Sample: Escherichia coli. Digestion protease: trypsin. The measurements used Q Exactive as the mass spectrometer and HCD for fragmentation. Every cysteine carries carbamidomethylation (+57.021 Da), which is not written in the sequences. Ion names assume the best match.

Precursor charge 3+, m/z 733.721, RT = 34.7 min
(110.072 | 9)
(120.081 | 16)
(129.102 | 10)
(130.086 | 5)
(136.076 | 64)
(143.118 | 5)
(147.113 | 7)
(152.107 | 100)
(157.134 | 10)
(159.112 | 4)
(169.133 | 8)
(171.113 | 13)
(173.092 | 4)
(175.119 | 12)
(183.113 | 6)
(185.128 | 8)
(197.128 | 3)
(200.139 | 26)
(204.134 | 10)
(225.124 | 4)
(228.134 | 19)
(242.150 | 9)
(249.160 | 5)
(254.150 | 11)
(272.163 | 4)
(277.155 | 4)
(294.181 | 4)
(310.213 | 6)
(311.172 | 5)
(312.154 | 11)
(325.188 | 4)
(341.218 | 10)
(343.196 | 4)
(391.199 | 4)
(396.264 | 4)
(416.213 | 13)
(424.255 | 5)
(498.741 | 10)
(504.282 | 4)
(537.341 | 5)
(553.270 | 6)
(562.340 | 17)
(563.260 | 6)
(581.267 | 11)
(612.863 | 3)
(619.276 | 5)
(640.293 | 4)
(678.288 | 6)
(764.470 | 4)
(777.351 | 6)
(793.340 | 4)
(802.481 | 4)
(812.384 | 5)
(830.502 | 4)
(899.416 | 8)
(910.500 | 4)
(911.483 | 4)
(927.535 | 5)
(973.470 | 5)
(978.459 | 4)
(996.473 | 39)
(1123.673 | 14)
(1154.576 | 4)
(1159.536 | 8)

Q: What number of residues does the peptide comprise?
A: Its length is 20 residues.

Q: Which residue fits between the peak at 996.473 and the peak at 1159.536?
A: With a residue mass of 163.063, tyrosine (Y) matches the gap of 163.063.

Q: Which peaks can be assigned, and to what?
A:
ion	m/z
y1	147.113
y2	204.134
y4	416.213
y5	553.270
y8	812.384
y9	899.416
y10	996.473
y10^2	498.741
y11	1159.536
b2	228.134
b3	341.218
b4	537.341
b7	764.470
b8	927.535
y1-H2O	129.102
y1-NH3	130.086
y10-H2O	978.459
b8-NH3	910.500
a2	200.139
internal GI-CO	143.118
internal GI	171.113
internal TA	173.092
internal IY-CO	249.160
internal K(cr)G	254.150
internal IY	277.155
internal LK(cr)	310.213
internal K(cr)GG	311.172
internal GGIY	391.199
internal LK(cr)GG	424.255
internal PSTASH	581.267
immonium H	110.072
immonium Y	136.076

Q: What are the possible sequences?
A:
1. NLLK(cr)GGIYLYPSTASHPDGK (confidence 99%)

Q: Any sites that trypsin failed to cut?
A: There are none.